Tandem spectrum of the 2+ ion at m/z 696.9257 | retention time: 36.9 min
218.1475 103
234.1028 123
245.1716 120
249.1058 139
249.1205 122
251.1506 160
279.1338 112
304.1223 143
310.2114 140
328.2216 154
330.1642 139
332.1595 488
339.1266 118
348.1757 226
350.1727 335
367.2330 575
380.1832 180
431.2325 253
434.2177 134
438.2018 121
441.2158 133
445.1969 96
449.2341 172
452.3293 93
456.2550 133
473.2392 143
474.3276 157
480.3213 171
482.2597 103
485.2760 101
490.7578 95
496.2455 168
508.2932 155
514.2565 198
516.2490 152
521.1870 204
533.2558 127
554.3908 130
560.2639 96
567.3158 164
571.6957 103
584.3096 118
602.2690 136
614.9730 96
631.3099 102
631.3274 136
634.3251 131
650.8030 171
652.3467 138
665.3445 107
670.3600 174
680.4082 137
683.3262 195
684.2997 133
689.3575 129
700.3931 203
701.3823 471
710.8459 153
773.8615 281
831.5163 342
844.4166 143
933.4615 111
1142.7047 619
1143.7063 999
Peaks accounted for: 508.2932 y4; 831.5163 y7 +PLL; 1142.7047 y10 +PTL; 251.1506 b2 +LH; 431.2325 b4-H2O
Likeliest peptide: LHPTLPLLVPHR
Confidence: very likely, 90%
Elemental formula: C66H109N19O14
Precursor error: -2.4 ppm
Share of listed intensity explained: 13%
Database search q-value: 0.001
Precursor neutral mass: 1391.837 Da
Order taken from the database: L1-H2, P3-L5, P6-L8, V9-R12

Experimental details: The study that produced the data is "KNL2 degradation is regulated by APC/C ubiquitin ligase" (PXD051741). Organism: Arabidopsis thaliana. Experimental condition: extract: IgG bead affinity purification, in-gel tryptic digest. Proteins were cut into peptides with trypsin. Run on maXis.